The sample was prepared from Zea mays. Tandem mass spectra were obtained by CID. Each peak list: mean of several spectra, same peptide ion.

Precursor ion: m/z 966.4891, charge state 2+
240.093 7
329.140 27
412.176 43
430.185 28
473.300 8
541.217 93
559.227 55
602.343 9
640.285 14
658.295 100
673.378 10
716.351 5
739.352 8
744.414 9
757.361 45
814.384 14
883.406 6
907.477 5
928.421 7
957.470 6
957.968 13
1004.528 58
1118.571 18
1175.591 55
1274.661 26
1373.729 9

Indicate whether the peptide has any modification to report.
Yes, report acetylation on the N-terminus.

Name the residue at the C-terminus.
The residue is lysine (K).

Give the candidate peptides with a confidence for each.
* [Acetyl]-SQATEVVGNPYAAELAAAK | 99%

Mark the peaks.
b2-H2O (240.093), b3 (329.140), b4-H2O (412.176), b4 (430.185), y5 (473.300), b5-H2O (541.217), b5 (559.227), y6 (602.343), b6-H2O (640.285), b6 (658.295), y7 (673.378), b7-H2O (739.352), y8 (744.414), b7 (757.361), b8 (814.384), y9 (907.477), b9 (928.421), precursor-H2O^2 (957.470), precursor-NH3^2 (957.968), y10 (1004.528), y11 (1118.571), y12 (1175.591), y13 (1274.661), y14 (1373.729)

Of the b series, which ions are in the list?
b3, b4, b5, b6, b7, b8 and b9.